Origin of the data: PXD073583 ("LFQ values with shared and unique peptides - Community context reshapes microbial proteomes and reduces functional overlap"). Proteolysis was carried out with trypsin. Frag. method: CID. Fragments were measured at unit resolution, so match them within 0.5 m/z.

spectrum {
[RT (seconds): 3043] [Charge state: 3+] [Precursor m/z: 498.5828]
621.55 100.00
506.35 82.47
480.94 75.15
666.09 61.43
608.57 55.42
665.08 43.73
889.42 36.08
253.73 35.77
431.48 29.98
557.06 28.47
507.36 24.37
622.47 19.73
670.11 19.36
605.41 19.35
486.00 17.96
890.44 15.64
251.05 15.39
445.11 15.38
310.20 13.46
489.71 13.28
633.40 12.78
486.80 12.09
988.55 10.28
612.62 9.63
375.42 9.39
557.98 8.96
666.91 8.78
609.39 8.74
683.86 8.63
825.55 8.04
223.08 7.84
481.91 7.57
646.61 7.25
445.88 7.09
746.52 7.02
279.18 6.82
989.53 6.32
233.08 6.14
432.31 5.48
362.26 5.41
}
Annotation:
| m/z | ion |
|---|---|
| 251.05 | a(2) |
| 253.73 | y(4)++ |
| 279.18 | b(2) |
| 310.20 | y(2) |
| 445.11 | b(7)++ |
| 486.00 | b(8)-H2O++ |
| 506.35 | y(4) |
| 507.36 | y(4) 13C |
| 605.41 | y(5) |
| 608.57 | y(10)++ |
| 666.09 | y(11)++ |
| 889.42 | b(7) |
| 890.44 | b(7) 13C |
| 988.55 | b(8) |
| 989.53 | b(8) 13C |
Best candidate: YDGKDYFVPVYK
Confidence: firm
Other possibilities: -
Modifications: none; Explained intensity: 47%; Protein: Putative aldouronate transport system substrate-binding protein (SAMN02745229_03502, A0A1M6DBY3); Location: 168-179; Organism: Butyrivibrio fibrisolvens; Precursor neutral mass: 1492.727 Da; Order taken from the database: G3-F7, P9-V10, Y11-K12